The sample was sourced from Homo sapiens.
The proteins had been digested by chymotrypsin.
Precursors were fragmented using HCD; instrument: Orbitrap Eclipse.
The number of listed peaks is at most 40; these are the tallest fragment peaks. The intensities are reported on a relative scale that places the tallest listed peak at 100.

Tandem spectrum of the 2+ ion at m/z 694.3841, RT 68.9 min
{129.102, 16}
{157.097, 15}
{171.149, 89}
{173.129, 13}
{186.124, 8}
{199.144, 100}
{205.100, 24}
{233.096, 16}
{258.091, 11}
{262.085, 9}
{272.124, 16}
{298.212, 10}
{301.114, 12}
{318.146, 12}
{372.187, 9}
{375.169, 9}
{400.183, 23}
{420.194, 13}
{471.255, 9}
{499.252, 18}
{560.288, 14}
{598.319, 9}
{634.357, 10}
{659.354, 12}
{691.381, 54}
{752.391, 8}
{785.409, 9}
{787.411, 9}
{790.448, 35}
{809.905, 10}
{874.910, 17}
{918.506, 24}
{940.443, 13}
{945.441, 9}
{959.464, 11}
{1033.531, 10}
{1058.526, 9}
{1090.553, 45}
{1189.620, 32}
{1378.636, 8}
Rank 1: VVVGDGAVGKTC[Carbamidomethyl]LL
Assignment confidence: 99%
Alternatives: none
Theoretical neutral mass: 1386.7541 Da
Share of listed intensity explained: 64%
Cleavages seen: 7 of 13
Cleavage: one end was not made by the enzyme
Fragment ions: 199.144 b2, 171.149 a2, 691.381 y6, 1090.553 y11, 790.448 y7, 1189.620 y12, 918.506 y9, 129.102 int VG-CO, 272.124 int VGD, 157.097 int VG, 301.114 int GDGA, 1033.531 y10, 298.212 b3, 634.357 y5, 262.085 int TC[Carbamidomethyl], 598.319 b7, 375.169 int TC[Carbamidomethyl]L, 186.124 int GK